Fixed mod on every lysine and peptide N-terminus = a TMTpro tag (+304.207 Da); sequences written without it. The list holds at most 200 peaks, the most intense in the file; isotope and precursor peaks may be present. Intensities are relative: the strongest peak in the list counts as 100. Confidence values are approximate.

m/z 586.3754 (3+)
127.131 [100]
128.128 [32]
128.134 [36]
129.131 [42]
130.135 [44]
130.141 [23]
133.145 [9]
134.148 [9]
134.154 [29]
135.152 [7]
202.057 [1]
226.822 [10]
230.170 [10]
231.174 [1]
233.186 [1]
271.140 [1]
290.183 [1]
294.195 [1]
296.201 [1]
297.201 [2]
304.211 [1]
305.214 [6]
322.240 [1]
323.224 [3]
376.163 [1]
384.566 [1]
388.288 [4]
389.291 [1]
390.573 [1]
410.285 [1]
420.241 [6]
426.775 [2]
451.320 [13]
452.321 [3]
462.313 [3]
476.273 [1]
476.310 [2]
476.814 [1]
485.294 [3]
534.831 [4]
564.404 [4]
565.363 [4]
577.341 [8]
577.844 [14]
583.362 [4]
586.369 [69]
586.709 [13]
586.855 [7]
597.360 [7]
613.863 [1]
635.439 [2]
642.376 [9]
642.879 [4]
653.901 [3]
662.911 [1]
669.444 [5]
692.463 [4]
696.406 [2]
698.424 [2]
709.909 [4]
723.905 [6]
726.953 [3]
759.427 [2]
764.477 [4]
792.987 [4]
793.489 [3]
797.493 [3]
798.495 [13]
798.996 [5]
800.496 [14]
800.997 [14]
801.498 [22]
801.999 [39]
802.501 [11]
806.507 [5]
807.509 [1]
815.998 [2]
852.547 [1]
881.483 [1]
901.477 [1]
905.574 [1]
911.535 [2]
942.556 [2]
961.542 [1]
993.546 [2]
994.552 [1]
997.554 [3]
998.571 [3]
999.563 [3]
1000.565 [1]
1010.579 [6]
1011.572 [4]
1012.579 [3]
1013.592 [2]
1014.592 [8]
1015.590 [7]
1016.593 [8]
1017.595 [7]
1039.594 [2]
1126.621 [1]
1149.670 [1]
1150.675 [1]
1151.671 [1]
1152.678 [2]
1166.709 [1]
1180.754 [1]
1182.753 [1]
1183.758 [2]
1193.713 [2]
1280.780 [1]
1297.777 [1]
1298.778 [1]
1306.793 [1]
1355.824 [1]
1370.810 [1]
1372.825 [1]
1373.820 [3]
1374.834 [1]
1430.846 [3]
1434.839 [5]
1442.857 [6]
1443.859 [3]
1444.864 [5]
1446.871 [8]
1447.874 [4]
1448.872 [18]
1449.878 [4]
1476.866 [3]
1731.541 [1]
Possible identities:
1. DKVNGALK: very high, 99%
Formula: C60[13C]21H140N14[15N]6O21; Theoretical neutral mass: 1756.1029 Da; Error: +0.9 ppm; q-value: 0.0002; Measured neutral mass: 1756.104 Da
Fragment ions:
m/z 127.13: tag reporter
m/z 128.13: tag reporter
m/z 128.13: tag reporter
m/z 129.13: tag reporter
m/z 130.14: tag reporter
m/z 130.14: tag reporter
m/z 133.15: tag reporter
m/z 134.15: tag reporter
m/z 134.15: tag reporter
m/z 135.15: tag reporter
m/z 305.21: cleaved tag
m/z 420.24: b1+
m/z 426.78: b2++
m/z 451.32: y1+
m/z 452.32: y1+ isotope
m/z 476.31: b3++
m/z 476.81: b3++ isotope
m/z 564.40: y2+
m/z 597.36: b6++
m/z 635.44: y3+
m/z 653.90: b7++
m/z 669.44: y7++
m/z 692.46: y4+
m/z 806.51: y5+
m/z 807.51: y5+ isotope
m/z 852.55: b2+
m/z 905.57: y6+
m/z 1193.71: b6+
m/z 1306.79: b7+

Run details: Protease for the digest: trypsin. Instrument | Orbitrap Fusion Lumos.